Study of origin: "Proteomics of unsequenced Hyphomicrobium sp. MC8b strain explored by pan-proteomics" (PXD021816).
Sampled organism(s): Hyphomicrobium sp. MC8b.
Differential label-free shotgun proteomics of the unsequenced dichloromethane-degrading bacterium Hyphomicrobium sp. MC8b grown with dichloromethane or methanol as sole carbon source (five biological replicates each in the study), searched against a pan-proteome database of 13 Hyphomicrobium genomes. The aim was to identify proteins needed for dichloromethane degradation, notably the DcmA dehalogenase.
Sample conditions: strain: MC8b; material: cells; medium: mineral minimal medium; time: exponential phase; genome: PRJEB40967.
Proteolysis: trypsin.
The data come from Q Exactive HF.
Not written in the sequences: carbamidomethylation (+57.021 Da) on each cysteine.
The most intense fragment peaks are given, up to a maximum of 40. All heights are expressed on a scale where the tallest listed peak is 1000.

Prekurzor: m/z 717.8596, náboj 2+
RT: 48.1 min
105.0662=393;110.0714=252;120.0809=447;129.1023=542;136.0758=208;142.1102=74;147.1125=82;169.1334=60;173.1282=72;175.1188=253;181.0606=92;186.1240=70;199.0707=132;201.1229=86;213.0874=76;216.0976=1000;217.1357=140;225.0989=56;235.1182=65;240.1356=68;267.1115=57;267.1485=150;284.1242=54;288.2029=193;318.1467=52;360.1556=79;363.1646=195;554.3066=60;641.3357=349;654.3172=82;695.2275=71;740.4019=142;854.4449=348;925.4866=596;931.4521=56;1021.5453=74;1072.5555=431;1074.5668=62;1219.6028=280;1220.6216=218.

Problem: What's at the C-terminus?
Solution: Residue: arginine (R).

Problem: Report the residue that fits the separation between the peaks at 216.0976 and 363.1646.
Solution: The two peaks differ by 147.0670; this matches phenylalanine (F), residue mass 147.0684.

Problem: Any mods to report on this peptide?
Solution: None.

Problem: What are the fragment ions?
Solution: 110.0714 [imm. H], 120.0809 [imm. F], 175.1188 [y1], 199.0707 [b2-NH3], 216.0976 [b2], 225.0989 [internal SH], 288.2029 [y2], 363.1646 [b3], 554.3066 [y4], 641.3357 [y5], 740.4019 [y6], 854.4449 [y7], 925.4866 [y8], 1072.5555 [y9], 1219.6028 [y10]

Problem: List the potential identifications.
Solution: SQFFANVSHELR
Conf.: confident, 99%

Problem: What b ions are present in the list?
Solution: b2 and b3.

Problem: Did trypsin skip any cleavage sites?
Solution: No missed cleavages.

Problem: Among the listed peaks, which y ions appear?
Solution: y1, y2, y4, y5, y6, y7, y8, y9 and y10.